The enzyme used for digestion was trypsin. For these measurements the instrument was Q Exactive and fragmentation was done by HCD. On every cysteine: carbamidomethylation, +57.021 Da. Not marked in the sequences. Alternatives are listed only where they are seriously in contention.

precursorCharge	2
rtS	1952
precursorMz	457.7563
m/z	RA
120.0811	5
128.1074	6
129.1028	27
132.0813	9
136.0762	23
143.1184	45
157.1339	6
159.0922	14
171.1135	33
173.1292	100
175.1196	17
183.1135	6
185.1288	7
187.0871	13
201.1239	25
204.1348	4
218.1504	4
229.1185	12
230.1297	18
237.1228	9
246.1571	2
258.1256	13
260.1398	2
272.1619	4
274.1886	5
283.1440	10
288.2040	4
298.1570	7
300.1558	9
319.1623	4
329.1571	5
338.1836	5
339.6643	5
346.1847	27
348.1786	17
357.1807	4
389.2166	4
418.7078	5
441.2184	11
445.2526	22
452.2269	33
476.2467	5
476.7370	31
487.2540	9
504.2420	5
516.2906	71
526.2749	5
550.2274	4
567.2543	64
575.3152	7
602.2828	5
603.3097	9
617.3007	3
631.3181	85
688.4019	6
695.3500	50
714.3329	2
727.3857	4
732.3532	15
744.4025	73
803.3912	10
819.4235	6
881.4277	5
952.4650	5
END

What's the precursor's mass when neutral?
Multiplying (m/z − 1.00728) by 2 gives a neutral mass of 913.498 Da.

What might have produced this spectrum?
1. AVIDAVGNR, 0.99

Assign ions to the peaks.
- y1, 175.1196
- y3, 346.1847
- y4, 445.2526
- y5, 516.2906
- y6, 631.3181
- y7, 744.4025
- b2, 171.1135
- y3-NH3, 329.1571
- a2, 143.1184
- IDA internal, 300.1558

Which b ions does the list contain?
b2.

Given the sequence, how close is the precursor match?
The calculated m/z comes out at 457.7563, for an error of -0.1 ppm.

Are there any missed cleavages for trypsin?
The peptide contains none.

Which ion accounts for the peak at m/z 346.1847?
For m/z 346.1847, the assignment is y3: the last 3 residues (GNR), charge 1+.